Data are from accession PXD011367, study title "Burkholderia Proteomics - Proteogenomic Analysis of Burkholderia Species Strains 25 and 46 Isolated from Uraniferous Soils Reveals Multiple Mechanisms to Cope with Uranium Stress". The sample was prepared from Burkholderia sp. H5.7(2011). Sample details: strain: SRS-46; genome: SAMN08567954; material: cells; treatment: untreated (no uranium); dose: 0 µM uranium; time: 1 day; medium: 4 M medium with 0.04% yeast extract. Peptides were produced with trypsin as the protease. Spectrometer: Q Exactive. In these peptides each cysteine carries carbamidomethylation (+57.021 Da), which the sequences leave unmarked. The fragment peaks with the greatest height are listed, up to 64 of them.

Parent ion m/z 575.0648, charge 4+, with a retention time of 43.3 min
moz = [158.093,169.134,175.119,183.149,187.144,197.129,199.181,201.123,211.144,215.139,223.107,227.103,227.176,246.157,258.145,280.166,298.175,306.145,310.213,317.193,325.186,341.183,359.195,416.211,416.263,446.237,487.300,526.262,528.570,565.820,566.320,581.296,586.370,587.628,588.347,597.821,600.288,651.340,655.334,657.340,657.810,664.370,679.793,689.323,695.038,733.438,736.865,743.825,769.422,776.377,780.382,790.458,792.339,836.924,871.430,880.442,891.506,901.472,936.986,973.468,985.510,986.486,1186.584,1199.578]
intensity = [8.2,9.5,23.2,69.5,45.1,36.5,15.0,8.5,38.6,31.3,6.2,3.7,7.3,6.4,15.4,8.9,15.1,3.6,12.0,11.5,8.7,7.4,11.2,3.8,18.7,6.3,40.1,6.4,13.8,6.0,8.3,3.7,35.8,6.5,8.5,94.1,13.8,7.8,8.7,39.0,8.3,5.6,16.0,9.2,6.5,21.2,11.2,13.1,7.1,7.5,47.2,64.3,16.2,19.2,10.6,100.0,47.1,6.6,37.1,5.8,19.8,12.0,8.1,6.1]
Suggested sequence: LTLPLSLSYDHRVIDGAEAAR (0.99)
Molecular formula: C101H165N29O32
Theoretical neutral mass: 2296.2175 Da
Matched intensity: 59%
Bonds covered: 15 of 20
Peak annotations:
* 175.12 = y1+
* 246.16 = y2+
* 317.19 = y3+
* 446.24 = y4+
* 689.32 = y7+
* 901.47 = y9+
* 597.82 = y11++
* 655.33 = y12++
* 736.87 = y13++
* 780.38 = y14++
* 836.92 = y15++
* 880.44 = y16++
* 936.99 = y17++
* 985.51 = y18++
* 657.34 = y18+++
* 695.04 = y19+++
* 215.14 = b2+
* 158.09 = y1-NH3+
* 871.43 = y16-H2O++
* 197.13 = b2-H2O+
* 310.21 = b3-H2O+
* 187.14 = a2+
* 183.15 = LP-CO internal
* 201.12 = LS internal
* 211.14 = LP internal
* 280.17 = PLS-H2O internal
* 298.18 = PLS internal
Probably co-isolated: SGLTGFVAGLAR/2 at m/z 574.83, with b3+ 258.15, b4+ 359.20, y4+ 416.26, y5+ 487.30, y6+ 586.37, y7+ 733.44, y8+ 790.46, y9+ 891.51